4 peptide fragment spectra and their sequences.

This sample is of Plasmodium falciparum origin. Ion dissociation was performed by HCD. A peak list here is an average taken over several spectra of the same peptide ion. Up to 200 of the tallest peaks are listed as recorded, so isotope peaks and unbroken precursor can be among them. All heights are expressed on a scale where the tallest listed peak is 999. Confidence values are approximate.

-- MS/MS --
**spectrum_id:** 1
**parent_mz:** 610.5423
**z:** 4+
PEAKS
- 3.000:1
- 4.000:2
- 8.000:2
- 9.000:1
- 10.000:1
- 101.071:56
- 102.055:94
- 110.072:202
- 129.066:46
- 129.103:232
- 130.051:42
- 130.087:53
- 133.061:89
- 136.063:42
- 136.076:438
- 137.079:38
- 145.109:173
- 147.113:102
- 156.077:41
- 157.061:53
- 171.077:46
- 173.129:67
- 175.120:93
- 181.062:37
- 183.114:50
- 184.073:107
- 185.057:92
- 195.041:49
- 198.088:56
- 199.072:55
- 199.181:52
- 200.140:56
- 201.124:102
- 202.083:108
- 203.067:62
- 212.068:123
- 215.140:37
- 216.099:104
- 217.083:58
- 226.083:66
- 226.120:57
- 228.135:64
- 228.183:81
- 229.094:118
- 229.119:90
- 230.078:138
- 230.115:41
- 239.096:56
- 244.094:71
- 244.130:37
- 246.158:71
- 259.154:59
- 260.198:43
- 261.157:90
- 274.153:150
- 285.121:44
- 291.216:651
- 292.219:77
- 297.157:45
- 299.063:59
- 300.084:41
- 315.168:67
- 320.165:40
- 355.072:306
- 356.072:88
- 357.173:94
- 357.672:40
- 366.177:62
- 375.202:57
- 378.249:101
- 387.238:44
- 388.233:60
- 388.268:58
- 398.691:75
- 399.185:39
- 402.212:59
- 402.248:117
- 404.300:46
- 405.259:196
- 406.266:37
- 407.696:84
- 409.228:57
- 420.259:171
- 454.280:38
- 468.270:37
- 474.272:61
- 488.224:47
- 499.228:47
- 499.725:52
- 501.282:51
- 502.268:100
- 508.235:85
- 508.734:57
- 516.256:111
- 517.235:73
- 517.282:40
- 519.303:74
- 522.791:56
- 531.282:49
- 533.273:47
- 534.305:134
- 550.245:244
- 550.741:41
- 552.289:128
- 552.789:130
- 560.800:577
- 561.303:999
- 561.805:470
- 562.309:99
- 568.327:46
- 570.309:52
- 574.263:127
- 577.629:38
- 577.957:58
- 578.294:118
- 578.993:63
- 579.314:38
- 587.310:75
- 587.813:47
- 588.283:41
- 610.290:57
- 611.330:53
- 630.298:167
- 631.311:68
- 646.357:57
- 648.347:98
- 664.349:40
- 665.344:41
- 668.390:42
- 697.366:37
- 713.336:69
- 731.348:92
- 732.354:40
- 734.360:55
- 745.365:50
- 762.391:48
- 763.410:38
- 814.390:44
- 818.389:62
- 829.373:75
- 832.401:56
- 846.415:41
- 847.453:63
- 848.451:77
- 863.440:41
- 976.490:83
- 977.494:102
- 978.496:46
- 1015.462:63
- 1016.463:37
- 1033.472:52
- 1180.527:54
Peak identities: 291.216 = y1 +K(+144.10), 420.259 = y2 +E, 534.305 = y3 +N, 648.347 = y4 +N, 762.391 = y5 +N, 863.440 = y6 +T, 1180.527 = y9 +DSD, 274.153 = b1 +(+144.10)-E, 402.212 = b2 +Q, 516.256 = b3 +N, 630.298 = b4 +N, 731.348 = b5 +T, 832.401 = b6 +T, 1033.472 = b8 +NS, 402.248 = y2-H2O, 517.282 = y3-NH3, 745.365 = y5-NH3, 846.415 = y6-NH3, 499.228 = b3-NH3, 713.336 = b5-H2O, 814.390 = b6-H2O, 1015.462 = b8-H2O, 246.158 = a1, 297.157 = internal NSL-H2O, 315.168 = internal NSL, 101.071 = immonium Q, 102.055 = immonium E, 145.109 = tag ion, 292.219 = y1+i, 631.311 = b4+i, 732.354 = b5+i, 1016.463 = b8-H2O+i
Ranked matches:
1. (+144.10)-EQNNTTNSLIDSDTNNNEK(+144.10), high, 99%

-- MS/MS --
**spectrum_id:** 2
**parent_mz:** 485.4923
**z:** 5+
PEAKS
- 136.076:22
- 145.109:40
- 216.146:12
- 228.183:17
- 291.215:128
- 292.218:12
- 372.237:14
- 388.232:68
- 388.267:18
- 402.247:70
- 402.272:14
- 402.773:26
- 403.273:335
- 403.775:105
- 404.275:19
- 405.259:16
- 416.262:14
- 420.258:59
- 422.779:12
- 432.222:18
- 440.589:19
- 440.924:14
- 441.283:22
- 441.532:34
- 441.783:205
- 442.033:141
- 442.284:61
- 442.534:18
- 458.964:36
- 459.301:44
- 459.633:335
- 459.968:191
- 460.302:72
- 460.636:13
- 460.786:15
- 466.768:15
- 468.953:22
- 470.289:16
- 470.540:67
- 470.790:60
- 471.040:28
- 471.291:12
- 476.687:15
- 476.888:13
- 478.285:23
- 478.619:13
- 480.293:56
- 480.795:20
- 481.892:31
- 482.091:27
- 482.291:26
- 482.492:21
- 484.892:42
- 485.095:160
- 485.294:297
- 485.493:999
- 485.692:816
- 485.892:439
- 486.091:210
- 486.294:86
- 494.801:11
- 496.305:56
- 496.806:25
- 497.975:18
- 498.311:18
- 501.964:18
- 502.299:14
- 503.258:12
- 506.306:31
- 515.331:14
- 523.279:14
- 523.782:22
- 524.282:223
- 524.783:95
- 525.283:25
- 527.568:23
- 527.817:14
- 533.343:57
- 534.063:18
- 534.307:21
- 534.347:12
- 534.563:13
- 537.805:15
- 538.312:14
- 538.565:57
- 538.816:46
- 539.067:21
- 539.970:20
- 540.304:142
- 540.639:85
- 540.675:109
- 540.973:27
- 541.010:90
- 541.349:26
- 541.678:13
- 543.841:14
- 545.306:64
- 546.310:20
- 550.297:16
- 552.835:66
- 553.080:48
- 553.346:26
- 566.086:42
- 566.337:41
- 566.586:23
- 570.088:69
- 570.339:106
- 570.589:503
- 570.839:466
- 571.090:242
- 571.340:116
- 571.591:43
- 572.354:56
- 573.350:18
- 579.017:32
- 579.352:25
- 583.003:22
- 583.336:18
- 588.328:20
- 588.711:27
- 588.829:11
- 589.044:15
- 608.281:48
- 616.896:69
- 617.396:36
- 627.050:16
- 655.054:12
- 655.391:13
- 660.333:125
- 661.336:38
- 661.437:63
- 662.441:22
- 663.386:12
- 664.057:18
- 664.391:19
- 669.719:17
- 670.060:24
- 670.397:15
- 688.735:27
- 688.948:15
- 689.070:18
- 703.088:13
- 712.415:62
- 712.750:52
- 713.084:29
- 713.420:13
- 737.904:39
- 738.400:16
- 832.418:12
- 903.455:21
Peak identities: 291.215 = y1 +K(+144.10), 420.258 = y2 +E, 533.343 = y3 +I, 403.273 = y4^2 +K(+144.10), 460.786 = y5^2 +D, 496.305 = y6^2 +A, 688.948 = y8^2 +K(+144.10)L, 459.633 = y8^3, 497.975 = y9^3 +D, 588.711 = y10^3 +K(+144.10), 627.050 = y11^3 +D, 670.060 = y12^3 +E, 703.088 = y13^3 +V, 216.146 = b1 +(+144.10)-A, 416.262 = b3 +TV, 545.306 = b4 +E, 660.333 = b5 +D, 466.768 = b6^2 +K(+144.10), 524.282 = b7^2 +D, 440.589 = b8^3 +K(+144.10), 478.285 = b9^3 +L, 501.964 = b10^3 +A, 540.304 = b11^3 +D, 402.247 = y2-H2O, 515.331 = y3-H2O, 543.841 = y7-H2O^2, 388.267 = a3, 481.892 = parent-H2O^5, 482.091 = parent-NH3^5, 485.493 = parent^5, 503.258 = internal DK(+144.10)D, 572.354 = internal DK(+144.10)LA, 145.109 = tag ion, 292.218 = y1+i, 403.775 = y4^2+i, 404.275 = y4^2+2i, 440.924 = b8^3+i, 459.968 = y8^3+i, 460.302 = y8^3+2i, 460.636 = y8^3+3i, 478.619 = b9^3+i, 482.291 = parent-NH3^5+i, 482.492 = parent-NH3^5+2i, 485.692 = parent^5+i, 485.892 = parent^5+2i, 486.091 = parent^5+3i, 496.806 = y6^2+i, 498.311 = y9^3+i, 502.299 = b10^3+i, 524.783 = b7^2+i, 525.283 = b7^2+2i, 534.347 = y3+i, 540.639 = b11^3+i, 540.973 = b11^3+2i, 546.310 = b4+i, 573.350 = internal DK(+144.10)LA+i, 589.044 = y10^3+i, 661.336 = b5+i, 670.397 = y12^3+i
Ranked matches:
1. (+144.10)-ATVEDK(+144.10)DK(+144.10)LADK(+144.10)IEK(+144.10), high, 99%

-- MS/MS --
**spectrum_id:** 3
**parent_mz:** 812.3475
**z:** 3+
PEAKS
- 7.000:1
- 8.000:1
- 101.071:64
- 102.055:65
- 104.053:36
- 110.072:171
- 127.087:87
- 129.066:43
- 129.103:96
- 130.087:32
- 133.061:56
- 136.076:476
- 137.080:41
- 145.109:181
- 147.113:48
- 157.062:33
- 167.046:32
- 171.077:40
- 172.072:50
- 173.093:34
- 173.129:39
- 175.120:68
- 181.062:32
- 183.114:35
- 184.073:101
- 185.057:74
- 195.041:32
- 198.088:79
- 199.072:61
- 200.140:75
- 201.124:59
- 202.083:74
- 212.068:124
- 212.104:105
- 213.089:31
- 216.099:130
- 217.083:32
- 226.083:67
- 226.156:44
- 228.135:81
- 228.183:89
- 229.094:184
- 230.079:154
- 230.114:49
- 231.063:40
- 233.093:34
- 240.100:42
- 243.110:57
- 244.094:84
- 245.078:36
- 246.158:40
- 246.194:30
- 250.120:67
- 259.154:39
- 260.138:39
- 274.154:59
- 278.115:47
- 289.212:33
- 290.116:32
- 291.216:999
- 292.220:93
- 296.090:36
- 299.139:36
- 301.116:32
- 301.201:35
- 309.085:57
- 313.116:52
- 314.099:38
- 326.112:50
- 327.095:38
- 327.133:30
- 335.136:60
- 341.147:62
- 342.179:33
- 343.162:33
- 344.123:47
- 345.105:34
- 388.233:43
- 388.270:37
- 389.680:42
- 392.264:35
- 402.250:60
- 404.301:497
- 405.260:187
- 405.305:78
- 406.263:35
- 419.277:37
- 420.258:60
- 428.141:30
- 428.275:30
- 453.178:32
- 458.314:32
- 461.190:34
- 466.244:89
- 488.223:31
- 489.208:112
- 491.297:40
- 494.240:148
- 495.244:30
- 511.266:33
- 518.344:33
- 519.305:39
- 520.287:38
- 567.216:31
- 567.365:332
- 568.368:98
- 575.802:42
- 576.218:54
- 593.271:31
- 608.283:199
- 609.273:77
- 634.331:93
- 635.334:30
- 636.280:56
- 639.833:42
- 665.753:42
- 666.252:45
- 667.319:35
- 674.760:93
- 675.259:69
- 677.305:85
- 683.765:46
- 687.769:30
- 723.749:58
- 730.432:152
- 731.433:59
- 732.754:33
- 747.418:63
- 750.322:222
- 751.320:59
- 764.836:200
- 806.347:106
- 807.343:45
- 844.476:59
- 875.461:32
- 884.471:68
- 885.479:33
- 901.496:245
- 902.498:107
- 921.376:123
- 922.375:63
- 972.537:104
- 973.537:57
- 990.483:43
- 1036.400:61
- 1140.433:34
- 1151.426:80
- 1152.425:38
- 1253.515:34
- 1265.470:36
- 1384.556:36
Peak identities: 291.216 = y1 +K(+144.10), 404.301 = y2 +L, 567.365 = y3 +Y, 730.432 = y4 +Y, 844.476 = y5 +N, 901.496 = y6 +G, 972.537 = y7 +A, 274.154 = b1 +(+144.10)-E, 494.240 = b3 +GY, 608.283 = b4 +N, 884.471 = y6-NH3, 677.305 = b5-H3PO4, 921.376 = b7-H3PO4, 246.158 = a1, 466.244 = a3, 806.347 = parent-H2O^3, 212.104 = internal TAG-H2O, 230.114 = internal TAG, 243.110 = internal AGN, 335.136 = internal GYN, 344.123 = internal NDN, 345.105 = internal DND, 102.055 = immonium E, 136.076 = immonium Y, 145.109 = tag ion, 137.080 = immonium Y+i, 292.220 = y1+i, 405.305 = y2+i, 495.244 = b3+i, 568.368 = y3+i, 731.433 = y4+i, 885.479 = y6-NH3+i, 902.498 = y6+i, 922.375 = b7-H3PO4+i, 973.537 = y7+i
Ranked matches:
1. (+144.10)-EGYNS(+79.97)EDNDNTAGNYYLK(+144.10), high, 98%

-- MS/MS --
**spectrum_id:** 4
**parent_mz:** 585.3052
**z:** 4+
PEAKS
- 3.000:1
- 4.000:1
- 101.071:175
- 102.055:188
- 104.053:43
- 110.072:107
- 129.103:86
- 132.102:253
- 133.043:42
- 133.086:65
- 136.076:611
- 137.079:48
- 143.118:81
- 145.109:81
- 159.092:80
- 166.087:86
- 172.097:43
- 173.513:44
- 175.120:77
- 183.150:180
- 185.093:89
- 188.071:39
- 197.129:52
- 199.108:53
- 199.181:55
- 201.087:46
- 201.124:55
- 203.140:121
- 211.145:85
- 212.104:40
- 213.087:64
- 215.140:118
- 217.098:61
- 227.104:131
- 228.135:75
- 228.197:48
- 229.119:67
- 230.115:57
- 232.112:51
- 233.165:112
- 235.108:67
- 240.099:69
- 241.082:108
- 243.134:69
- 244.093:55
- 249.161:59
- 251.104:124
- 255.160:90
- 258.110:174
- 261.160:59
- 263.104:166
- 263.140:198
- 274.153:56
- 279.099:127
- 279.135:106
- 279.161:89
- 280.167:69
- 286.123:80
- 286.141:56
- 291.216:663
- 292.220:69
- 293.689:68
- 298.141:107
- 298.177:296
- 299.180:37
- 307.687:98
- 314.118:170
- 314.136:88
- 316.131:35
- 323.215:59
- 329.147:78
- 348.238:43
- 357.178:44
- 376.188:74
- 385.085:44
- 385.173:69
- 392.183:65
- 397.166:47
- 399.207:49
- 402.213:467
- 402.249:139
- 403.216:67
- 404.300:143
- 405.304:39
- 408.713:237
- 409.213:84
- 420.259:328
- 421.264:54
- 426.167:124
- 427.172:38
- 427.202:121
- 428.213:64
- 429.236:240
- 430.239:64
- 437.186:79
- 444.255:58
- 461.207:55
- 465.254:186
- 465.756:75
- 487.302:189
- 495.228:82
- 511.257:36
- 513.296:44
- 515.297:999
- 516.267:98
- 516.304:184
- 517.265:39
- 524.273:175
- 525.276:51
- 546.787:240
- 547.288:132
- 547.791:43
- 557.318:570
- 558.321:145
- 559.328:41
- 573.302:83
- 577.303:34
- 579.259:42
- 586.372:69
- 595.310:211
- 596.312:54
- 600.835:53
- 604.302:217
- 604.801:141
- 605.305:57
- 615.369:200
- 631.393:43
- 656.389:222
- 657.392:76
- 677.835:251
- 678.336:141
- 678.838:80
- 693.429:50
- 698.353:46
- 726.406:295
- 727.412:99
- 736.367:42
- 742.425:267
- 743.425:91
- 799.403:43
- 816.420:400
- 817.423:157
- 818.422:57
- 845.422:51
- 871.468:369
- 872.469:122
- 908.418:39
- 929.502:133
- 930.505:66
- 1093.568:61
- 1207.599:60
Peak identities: 291.216 = y1 +K(+144.10), 420.259 = y2 +E, 557.318 = y3 +H, 279.161 = y3^2, 656.389 = y4 +V, 816.420 = y5 +C(+57.02), 408.713 = y5^2, 929.502 = y6 +L, 465.254 = y6^2, 546.787 = y7^2 +Y, 1207.599 = y8 +D, 604.302 = y8^2, 677.835 = y9^2 +F, 274.153 = b1 +(+144.10)-E, 402.213 = b2 +Q, 515.297 = b3 +L, 742.425 = b5 +VQ, 871.468 = b6 +E, 402.249 = y2-H2O, 487.302 = a3, 215.140 = internal EL-CO, 228.135 = internal VQ, 230.115 = internal QE-CO, 233.165 = internal LF-CO, 235.108 = internal FD-CO, 240.099 = internal QE-H2O, 243.134 = internal EL, 251.104 = internal DY-CO, 258.110 = internal QE, 261.160 = internal LF, 263.104 = internal FD, 279.099 = internal DY, 357.178 = internal VQE, 376.188 = internal LFD, 392.183 = internal DYL, 397.166 = internal C(+57.02)VH, 426.167 = internal FDY, 437.186 = internal YLC(+57.02), 101.071 = immonium Q, 102.055 = immonium E, 110.072 = immonium H, 133.043 = immonium C(cam), 136.076 = immonium Y, 145.109 = tag ion, 137.079 = immonium Y+i, 292.220 = y1+i, 403.216 = b2+i, 409.213 = y5^2+i, 421.264 = y2+i, 427.172 = internal FDY+i, 465.756 = y6^2+i, 516.304 = b3+i, 547.288 = y7^2+i, 547.791 = y7^2+2i, 558.321 = y3+i, 559.328 = y3+2i, 604.801 = y8^2+i, 605.305 = y8^2+2i, 657.392 = y4+i, 678.336 = y9^2+i, 678.838 = y9^2+2i, 743.425 = b5+i, 817.423 = y5+i, 818.422 = y5+2i, 872.469 = b6+i, 930.505 = y6+i
Ranked matches:
1. (+144.10)-EQLVQELFDYLC(+57.02)VHEK(+144.10), high, 99%